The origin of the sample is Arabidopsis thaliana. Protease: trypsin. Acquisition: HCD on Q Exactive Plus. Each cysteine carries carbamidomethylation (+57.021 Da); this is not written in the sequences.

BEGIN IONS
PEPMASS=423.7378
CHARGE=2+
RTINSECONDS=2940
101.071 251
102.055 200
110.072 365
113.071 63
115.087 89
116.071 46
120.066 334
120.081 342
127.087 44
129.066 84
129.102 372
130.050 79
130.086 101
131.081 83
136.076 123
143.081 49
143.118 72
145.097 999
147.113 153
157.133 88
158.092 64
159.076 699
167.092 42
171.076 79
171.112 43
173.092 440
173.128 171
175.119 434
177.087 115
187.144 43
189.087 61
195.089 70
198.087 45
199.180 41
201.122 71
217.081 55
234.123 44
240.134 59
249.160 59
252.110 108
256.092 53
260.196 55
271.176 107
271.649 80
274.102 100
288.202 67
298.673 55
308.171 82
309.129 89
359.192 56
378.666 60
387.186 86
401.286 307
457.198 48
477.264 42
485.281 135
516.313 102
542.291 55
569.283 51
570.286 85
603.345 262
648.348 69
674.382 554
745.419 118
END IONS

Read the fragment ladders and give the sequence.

Precursor neutral mass is 845.461 Da (m/z 423.7378, charge state 2+).

The y series goes from the C-terminus, and its starting value is water plus a proton (19.018):
y1 175.119: +156.101 = R
y2 288.202: +113.083 = L/I
y3 401.286: +113.084 = L/I
y4 516.313: +115.027 = D
y5 603.345: +87.032 = S
y6 674.382: +71.037 = A
y7 745.419: +71.037 = A
From the end of the y ladder to the whole peptide (MH+): 101.05 = T

Calculated mass 845.461 Da; matched peptide TAASDLIR. The steps do not tell L from I, so the letters chosen there are not shown by the ladders.

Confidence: almost certain
Explained peaks: 145.097 [a2], 674.382 [y6], 173.092 [b2], 175.119 [y1], 401.286 [y3], 603.345 [y5], 745.419 [y7], 271.176 [y2-NH3], 516.313 [y4], 274.102 [internal ASD], 387.186 [internal ASDL], 288.202 [y2], 158.092 [y1-NH3], 256.092 [internal ASD-H2O]